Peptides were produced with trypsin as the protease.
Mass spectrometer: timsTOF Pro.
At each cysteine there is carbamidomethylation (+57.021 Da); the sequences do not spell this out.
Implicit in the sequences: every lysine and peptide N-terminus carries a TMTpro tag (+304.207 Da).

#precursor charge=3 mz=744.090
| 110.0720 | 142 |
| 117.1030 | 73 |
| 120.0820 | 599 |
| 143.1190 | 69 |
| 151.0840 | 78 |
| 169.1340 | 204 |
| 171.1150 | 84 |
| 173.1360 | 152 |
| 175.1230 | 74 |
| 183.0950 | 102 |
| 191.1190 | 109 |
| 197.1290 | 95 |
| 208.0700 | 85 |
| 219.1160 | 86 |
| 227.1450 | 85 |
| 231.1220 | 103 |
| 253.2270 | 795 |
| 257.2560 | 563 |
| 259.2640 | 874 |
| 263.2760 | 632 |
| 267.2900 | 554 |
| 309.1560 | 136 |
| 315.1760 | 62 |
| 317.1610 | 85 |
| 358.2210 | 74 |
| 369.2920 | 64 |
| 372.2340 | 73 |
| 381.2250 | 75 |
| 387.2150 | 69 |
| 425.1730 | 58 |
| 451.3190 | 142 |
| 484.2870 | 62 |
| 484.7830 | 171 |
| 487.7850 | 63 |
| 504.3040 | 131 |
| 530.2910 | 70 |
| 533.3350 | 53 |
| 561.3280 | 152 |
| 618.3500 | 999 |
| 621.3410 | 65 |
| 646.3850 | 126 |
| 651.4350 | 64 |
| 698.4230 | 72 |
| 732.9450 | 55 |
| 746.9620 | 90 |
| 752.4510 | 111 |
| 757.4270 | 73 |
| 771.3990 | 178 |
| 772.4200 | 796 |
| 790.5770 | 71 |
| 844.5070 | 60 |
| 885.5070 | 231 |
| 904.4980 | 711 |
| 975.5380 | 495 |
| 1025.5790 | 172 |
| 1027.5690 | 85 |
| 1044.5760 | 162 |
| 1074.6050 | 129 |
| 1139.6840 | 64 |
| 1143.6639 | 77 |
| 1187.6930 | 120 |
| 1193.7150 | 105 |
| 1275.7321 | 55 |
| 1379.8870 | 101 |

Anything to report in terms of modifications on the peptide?
No, nothing to report.

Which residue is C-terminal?
That is arginine (R).

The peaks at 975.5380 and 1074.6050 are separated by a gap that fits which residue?
The gap equals 99.0670 and corresponds to valine (V), which has a residue mass of 99.0684.

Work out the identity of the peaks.
- 120.0820: immonium F
- 504.3040: b3
- 533.3350: a4
- 561.3280: b4
- 618.3500: b5
- 757.4270: y6
- 772.4200: b7
- 885.5070: b8
- 904.4980: y7
- 975.5380: y8
- 1025.5790: b10-H2O
- 1074.6050: y9
- 1187.6930: y10

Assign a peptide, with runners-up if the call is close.
AGAGGPGLASLVAFVQNQLR
Confidence in the match: 99%

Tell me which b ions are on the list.
b3, b4, b5, b7 and b8.

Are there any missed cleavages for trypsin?
The peptide contains none.

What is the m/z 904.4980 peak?
m/z 904.4980, ion y7, the last 7 residues (FVQNQLR), charge 1+.

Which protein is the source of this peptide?
Methylthioribose-1-phosphate isomerase (Mri1, G3HCZ4), residues 65 to 84.